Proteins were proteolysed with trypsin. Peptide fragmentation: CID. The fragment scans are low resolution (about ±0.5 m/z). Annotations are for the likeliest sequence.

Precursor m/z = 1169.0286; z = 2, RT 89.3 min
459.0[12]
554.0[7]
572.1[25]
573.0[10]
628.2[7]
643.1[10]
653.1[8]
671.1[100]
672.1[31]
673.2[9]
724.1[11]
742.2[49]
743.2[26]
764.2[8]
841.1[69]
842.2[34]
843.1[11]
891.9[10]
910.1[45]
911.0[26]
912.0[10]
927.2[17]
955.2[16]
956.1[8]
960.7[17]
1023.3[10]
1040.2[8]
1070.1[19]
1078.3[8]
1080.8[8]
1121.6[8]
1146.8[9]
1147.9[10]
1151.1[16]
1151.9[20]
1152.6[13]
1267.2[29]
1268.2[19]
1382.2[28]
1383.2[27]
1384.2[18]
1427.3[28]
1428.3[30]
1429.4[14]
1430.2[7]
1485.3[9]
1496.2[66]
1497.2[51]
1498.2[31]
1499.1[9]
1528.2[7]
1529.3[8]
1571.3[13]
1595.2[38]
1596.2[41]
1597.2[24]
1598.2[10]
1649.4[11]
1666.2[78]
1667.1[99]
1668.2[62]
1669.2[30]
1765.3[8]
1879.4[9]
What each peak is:
b4	459.0
b5-H2O	554.0
b5	572.1
b5 iso1	573.0
a6	643.1
b6-H2O	653.1
b6	671.1
b6 iso1	672.1
b7-H2O	724.1
b7	742.2
b7 iso1	743.2
b8	841.1
b8 iso1	842.2
y7	910.1
y7 iso1	911.0
a9	927.2
b9	955.2
b9 iso1	956.1
y8	1023.3
b10	1070.1
y10	1267.2
y10 iso1	1268.2
y11	1382.2
y11 iso1	1383.2
b13	1427.3
b13 iso1	1428.3
y12	1496.2
y12 iso1	1497.2
y14-NH3	1649.4
y15	1765.3
Top candidate: DDVELVAVNDPFITTDYM(+15.99)TY
Certainty: very likely
Modifications: oxidation on M18; Precursor error: +0.9 ppm; Specificity: one end was not made by the enzyme; Order not fixed by the main ion series: D1-E4, P11-F12, T14-Y20